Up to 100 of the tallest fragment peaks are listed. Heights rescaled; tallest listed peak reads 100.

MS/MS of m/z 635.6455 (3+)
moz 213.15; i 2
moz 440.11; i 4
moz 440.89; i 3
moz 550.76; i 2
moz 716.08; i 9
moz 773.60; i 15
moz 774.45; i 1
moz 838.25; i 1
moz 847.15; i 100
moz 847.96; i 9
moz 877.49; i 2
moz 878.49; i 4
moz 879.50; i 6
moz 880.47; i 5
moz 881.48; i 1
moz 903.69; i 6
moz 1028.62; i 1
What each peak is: y12^2 (716.08), y13^2 (773.60), y14^2 (847.15), y15^2 (903.69), b2 (213.15)
Ranked matches:
#1 VLFDC[Carbamidomethyl]GLVTHDEPFQK (highly likely, 90%)
PTMs: carbamidomethylation on C5
Monoisotopic mass: 1903.9138 Da
Error: +0.4 ppm
Matched intensity: 77%
From protein: Leucine--tRNA ligase (leuS, Q6MQU3)
Residues: 540-555
Protein's organism: Bdellovibrio bacteriovorus
Observed mass: 1903.915 Da
Order not fixed by the main ion series: C5-K16

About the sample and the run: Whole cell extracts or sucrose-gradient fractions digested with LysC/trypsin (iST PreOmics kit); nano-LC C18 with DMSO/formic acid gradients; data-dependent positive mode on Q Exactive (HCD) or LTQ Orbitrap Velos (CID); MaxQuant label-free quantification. Recorded for this sample: organism: Bdellovibrio bacteriovorus; material: cells; extract: sucrose gradient top fraction (soluble cytosolic proteins); method: LTQ Orbitrap Velos, CID, 120 min stepped gradient. The peptides result from digestion with trypsin. Fragment ions were generated by CID. Low-resolution MS/MS; allow 0.5 m/z on fragment masses.